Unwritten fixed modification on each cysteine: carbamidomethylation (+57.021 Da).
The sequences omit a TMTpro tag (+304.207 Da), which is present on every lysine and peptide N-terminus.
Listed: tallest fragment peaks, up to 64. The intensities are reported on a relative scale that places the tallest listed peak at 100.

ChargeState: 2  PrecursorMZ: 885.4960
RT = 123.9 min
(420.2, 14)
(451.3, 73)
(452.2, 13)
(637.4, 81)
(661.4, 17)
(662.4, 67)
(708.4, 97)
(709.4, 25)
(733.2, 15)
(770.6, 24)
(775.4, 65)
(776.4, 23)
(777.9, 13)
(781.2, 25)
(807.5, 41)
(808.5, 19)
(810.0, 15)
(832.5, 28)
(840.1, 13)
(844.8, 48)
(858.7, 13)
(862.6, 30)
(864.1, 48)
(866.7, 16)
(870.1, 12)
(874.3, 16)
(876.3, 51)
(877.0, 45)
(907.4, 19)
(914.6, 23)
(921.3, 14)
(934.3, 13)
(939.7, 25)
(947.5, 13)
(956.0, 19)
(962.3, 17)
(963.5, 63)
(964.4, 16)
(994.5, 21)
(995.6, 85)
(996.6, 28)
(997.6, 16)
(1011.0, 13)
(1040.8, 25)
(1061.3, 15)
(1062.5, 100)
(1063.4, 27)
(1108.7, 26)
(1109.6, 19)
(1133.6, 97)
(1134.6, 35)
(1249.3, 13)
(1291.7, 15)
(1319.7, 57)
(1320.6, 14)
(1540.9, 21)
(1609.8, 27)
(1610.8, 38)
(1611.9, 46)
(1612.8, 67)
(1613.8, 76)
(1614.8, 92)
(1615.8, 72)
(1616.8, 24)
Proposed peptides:
1. GGNEIGMVAWK [very strong]
Modifications: only the fixed ones
Chemical formula: C67[13C]14H130N16[15N]4O21S
Error: -0.9 ppm
Cleavages seen: 7 of 10
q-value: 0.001
From protein: Acetyl-CoA carboxylase 1 (ACACA, Q13085)
Neutral mass: 1768.977 Da
Termini: one end was not made by the enzyme
Residues the ladder does not order: G1-E4
Fragment annotation:
(420.2, 14) "?"
(451.3, 73) "y1"
(452.2, 13) "y1 M+1"
(637.4, 81) "y2"
(661.4, 17) "?"
(662.4, 67) "b4"
(708.4, 97) "y3"
(709.4, 25) "y3 M+1"
(733.2, 15) "?"
(770.6, 24) "?"
(775.4, 65) "b5"
(776.4, 23) "b5 M+1"
(777.9, 13) "?"
(781.2, 25) "?"
(807.5, 41) "y4"
(808.5, 19) "y4 M+1"
(810.0, 15) "?"
(832.5, 28) "b6"
(840.1, 13) "?"
(844.8, 48) "?"
(858.7, 13) "?"
(862.6, 30) "?"
(864.1, 48) "?"
(866.7, 16) "?"
(870.1, 12) "?"
(874.3, 16) "?"
(876.3, 51) "precursor-H2O++"
(877.0, 45) "?"
(907.4, 19) "?"
(914.6, 23) "?"
(921.3, 14) "?"
(934.3, 13) "?"
(939.7, 25) "?"
(947.5, 13) "?"
(956.0, 19) "?"
(962.3, 17) "?"
(963.5, 63) "b7"
(964.4, 16) "b7 M+1"
(994.5, 21) "?"
(995.6, 85) "y6"
(996.6, 28) "y6 M+1"
(997.6, 16) "?"
(1011.0, 13) "?"
(1040.8, 25) "?"
(1061.3, 15) "?"
(1062.5, 100) "b8"
(1063.4, 27) "b8 M+1"
(1108.7, 26) "y7"
(1109.6, 19) "y7 M+1"
(1133.6, 97) "b9"
(1134.6, 35) "b9 M+1"
(1249.3, 13) "?"
(1291.7, 15) "a10"
(1319.7, 57) "b10"
(1320.6, 14) "b10 M+1"
(1540.9, 21) "?"
(1609.8, 27) "?"
(1610.8, 38) "?"
(1611.9, 46) "?"
(1612.8, 67) "?"
(1613.8, 76) "?"
(1614.8, 92) "?"
(1615.8, 72) "?"
(1616.8, 24) "?"

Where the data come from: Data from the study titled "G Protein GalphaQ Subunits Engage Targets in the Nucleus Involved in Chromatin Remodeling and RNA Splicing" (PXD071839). Organism of origin: Homo sapiens. Sample conditions: strain: HEK293A; material: cells; extract: streptavidin pulldown of biotinylated proteins; multiplexed conditions: Galphaq(Q209L)-TurboID, Galphaq(wild type)-TurboID, TurboID-CaaX control. The proteins had been digested by trypsin. Instrument: Orbitrap Fusion; fragmentation: CID. Fragment tolerance: 0.5 m/z.